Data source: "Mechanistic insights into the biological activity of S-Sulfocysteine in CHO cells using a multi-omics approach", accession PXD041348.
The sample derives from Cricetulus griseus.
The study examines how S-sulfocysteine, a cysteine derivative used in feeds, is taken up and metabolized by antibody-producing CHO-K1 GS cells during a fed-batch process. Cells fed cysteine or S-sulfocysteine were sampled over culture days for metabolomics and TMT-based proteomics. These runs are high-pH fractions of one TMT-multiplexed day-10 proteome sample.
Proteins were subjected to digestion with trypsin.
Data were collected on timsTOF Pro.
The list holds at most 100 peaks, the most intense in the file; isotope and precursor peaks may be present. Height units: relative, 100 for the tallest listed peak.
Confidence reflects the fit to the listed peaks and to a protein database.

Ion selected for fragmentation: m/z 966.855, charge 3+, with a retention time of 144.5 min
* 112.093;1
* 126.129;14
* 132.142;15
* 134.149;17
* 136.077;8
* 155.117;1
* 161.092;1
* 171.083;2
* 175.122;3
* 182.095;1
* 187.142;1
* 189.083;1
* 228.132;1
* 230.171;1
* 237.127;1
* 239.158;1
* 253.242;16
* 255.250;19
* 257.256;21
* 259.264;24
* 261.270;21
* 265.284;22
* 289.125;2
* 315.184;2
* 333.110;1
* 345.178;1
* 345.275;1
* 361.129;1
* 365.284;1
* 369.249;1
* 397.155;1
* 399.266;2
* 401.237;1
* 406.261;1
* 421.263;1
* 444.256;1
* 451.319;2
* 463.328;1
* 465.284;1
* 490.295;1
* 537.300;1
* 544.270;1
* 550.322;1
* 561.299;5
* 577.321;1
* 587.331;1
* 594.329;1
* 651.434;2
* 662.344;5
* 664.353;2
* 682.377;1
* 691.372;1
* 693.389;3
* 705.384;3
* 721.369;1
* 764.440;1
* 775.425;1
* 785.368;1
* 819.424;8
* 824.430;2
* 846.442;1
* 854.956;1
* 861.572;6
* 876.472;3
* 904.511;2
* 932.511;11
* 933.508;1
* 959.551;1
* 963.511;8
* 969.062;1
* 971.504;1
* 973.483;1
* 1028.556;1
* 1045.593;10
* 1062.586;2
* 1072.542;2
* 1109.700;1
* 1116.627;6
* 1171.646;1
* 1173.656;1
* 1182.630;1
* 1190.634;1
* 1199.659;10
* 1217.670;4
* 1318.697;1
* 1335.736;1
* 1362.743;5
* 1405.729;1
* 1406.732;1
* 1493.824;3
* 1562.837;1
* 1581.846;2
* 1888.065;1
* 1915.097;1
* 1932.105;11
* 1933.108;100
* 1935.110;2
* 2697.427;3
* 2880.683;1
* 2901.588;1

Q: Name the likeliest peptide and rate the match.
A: (tmtpro)-ANSQNILATYLSGAQVSTITPTSTR 99%

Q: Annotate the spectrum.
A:
134.149  reporter ion
132.142  reporter ion
126.129  reporter ion
932.511  b6
1199.659  b9-H2O
1045.593  b7
963.511  y9
136.077  imm(Y)
819.424  b5
1116.627  b8
662.344  y6
1362.743  b10-H2O
561.299  y5
1217.670  b9
705.384  b4
175.122  y1
876.472  y8
1493.824  b11
1062.586  y10
904.511  a6
775.425  y7
1028.556  b7-NH3
1562.837  b12-H2O
1190.634  y11
401.237  int. VSTI
544.270  y5-NH3
933.508  b6 M+1
1318.697  y13
1406.732  y14 M+1
577.321  b3
490.295  b2
1405.729  y14

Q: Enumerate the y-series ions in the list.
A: y1, y5, y6, y7, y8, y9, y10, y11, y13 and y14.